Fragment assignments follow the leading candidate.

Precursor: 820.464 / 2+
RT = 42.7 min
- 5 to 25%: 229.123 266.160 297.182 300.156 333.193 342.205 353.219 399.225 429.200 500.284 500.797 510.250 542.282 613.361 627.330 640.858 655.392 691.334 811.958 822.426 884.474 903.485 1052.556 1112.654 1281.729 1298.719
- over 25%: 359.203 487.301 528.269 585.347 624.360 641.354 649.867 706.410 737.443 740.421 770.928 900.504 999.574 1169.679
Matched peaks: 229.123 [b2+], 266.160 [int HK], 300.156 [int IEG], 342.205 [b3+], 359.203 [y3+], 399.225 [int EGIV], 429.200 [int EIEG], 487.301 [y4+], 500.284 [y8++], 510.250 [b5-H2O+], 528.269 [b5+], 585.347 [y10++], 613.361 [a6+], 624.360 [y5+], 640.858 [y11-H2O++], 641.354 [b6+], 649.867 [y11++], 706.410 [y12++], 737.443 [y6+], 740.421 [b7+], 770.928 [y13++], 811.958 [prec-NH3++], 900.504 [y7+], 903.485 [b8+], 999.574 [y8+], 1112.654 [y9+], 1169.679 [y10+], 1281.729 [b11+], 1298.719 [y11+]
Assignment: VEIEGIVYLHKPSR
Probability correct: 99%
Other possibilities: none found
Theoretical neutral mass: 1638.9093 Da
Explained intensity: 91%
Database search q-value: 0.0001
Precursor neutral mass: 1638.913 Da

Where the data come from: Sample origin: Adineta vaga. The sample was digested using trypsin. For these measurements the instrument was timsTOF Pro.